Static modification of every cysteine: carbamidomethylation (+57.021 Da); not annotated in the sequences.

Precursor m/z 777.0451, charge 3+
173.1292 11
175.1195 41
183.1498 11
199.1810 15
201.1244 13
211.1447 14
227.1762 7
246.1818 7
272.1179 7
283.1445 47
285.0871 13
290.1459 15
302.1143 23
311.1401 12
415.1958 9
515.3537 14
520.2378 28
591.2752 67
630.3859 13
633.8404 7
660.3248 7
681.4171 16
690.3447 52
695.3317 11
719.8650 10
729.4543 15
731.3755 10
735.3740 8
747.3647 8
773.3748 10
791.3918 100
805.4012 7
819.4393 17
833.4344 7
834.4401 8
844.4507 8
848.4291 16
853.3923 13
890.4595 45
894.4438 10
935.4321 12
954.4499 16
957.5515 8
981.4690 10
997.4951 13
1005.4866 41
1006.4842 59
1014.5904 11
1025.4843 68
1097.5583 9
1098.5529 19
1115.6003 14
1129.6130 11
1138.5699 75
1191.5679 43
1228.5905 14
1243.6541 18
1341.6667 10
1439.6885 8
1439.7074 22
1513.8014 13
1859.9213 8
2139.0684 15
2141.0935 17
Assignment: MGGAAAVHSATAIWDVTVATEDR
Confidence: firm
Molecular formula: C99H157N29O34S; Mass error: -1.4 ppm; Bond coverage: 12 of 22; Organism: Streptomyces rimosus; Precursor neutral mass: 2328.113 Da; Specificity: one end was not made by the enzyme; Order taken from the database: M1-H8, S9-T11, T20-E21
Explained peaks: 173.1292 int VT-CO | 175.1195 y1 | 201.1244 int VT | 290.1459 y2 | 302.1143 int WD | 415.1958 int IWD | 520.2378 y4 | 591.2752 y5 | 690.3447 y6 | 695.3317 b8 | 773.3748 y7-H2O | 791.3918 y7 | 890.4595 y8 | 954.4499 b11 | 997.4951 a12 | 1005.4866 y9 | 1025.4843 b12 | 1138.5699 b13 | 1191.5679 y10 | 1439.6885 b15

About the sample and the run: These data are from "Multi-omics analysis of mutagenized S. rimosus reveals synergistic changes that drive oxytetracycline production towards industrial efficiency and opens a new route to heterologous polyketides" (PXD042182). The sample was obtained from Streptomyces rimosus subsp. rimosus. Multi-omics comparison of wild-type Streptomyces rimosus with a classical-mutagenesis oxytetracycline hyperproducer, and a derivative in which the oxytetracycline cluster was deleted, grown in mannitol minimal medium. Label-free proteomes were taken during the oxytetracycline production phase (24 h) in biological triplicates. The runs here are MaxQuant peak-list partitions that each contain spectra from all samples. Sample conditions: material: cells. Protease: trypsin. Tandem mass spectra were obtained on Q Exactive HF. The software merged each recognised isotope cluster into one peak at charge 1.